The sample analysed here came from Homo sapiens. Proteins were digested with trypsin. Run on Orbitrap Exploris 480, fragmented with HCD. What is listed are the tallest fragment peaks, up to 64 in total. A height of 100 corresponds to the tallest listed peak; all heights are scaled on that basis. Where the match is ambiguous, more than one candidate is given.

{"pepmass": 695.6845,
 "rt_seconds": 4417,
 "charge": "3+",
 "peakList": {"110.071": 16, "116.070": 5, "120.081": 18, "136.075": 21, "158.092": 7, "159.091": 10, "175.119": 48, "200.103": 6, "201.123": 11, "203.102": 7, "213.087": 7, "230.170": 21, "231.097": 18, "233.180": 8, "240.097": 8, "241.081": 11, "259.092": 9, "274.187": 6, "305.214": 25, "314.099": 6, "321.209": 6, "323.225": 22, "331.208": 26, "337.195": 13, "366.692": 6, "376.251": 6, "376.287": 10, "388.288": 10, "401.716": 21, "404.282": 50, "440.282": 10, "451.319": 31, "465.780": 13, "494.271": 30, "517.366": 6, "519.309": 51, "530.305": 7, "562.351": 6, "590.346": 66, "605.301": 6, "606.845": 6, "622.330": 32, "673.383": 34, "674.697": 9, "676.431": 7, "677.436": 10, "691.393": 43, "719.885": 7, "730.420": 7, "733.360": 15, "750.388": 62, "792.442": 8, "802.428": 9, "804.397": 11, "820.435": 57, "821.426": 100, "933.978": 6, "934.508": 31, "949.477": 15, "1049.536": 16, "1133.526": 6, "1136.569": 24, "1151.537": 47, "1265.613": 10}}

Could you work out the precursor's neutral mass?
2084.032 Da, calculated as (m/z − 1.00728) × 3.

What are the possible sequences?
(+304.21)-VDATEESDLAQQYGVR, almost certain, 99%

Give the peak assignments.
y1 = 175.12; y2 = 274.19; y3 = 331.21; y4 = 494.27; y5 = 622.33; y6 = 750.39; y7 = 821.43; y8 = 934.51; y9 = 1049.54; y10 = 1136.57; y11 = 1265.61; b1 = 404.28; b2 = 519.31; b3 = 590.35; b4 = 691.39; b5 = 820.44; b6 = 949.48; b8 = 1151.54; y1-NH3 = 158.09; y5-NH3 = 605.30; y6-NH3 = 733.36; y7-NH3 = 804.40; b4-H2O = 673.38; b5-H2O = 802.43; b8-H2O = 1133.53; a1 = 376.29; a3 = 562.35; a5 = 792.44; AQ internal = 200.10; TE-CO internal = 203.10; TE-H2O internal = 213.09; TE internal = 231.10; EE-H2O internal = 241.08; EE internal = 259.09; immonium Y = 136.08; intact tag = 305.21